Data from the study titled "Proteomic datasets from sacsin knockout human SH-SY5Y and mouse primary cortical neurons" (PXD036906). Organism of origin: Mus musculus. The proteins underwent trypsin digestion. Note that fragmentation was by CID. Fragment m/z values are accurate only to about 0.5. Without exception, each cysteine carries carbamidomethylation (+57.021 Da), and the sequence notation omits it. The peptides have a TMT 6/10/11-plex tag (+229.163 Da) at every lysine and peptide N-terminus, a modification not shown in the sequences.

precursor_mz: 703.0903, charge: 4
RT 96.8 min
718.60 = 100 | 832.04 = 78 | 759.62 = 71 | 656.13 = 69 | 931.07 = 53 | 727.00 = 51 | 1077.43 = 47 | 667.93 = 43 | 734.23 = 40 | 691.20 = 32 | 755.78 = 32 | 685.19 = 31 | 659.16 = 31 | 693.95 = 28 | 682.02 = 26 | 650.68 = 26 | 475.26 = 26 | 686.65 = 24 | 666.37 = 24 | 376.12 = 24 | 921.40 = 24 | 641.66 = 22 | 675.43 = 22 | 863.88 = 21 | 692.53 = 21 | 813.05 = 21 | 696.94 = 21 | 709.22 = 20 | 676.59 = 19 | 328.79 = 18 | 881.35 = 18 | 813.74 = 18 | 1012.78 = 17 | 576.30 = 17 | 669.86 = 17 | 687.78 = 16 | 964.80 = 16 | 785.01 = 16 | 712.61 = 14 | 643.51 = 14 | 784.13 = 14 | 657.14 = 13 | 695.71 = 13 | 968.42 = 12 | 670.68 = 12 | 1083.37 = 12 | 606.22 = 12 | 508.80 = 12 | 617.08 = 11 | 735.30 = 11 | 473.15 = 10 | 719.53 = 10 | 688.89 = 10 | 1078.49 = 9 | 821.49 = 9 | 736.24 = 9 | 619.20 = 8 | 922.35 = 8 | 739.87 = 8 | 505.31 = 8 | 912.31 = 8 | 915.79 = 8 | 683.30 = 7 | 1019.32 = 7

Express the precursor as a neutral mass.
That works out to 2808.332 Da: (m/z − 1.00728) × 4.

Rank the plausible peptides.
1. EFIDFSDTDEVFRGHEPGQAAGR: very strong

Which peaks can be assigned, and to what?
m/z 656.13: y7+
m/z 328.79: y7++
m/z 691.20: y13++
m/z 755.78: y14++
m/z 813.74: y15++
m/z 863.88: y16++
m/z 921.40: y17++
m/z 964.80: y18++
m/z 619.20: b3+
m/z 734.23: b4+
m/z 881.35: b5+
m/z 968.42: b6+
m/z 1083.37: b7+
m/z 915.79: b13++
m/z 1077.43: b16++
m/z 912.31: y17-H2O++
m/z 657.14: y7+ 13C
m/z 735.30: b4+ 13C

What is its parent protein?
Exportin-4 (Xpo4, Q9ESJ0), residues 925 to 947.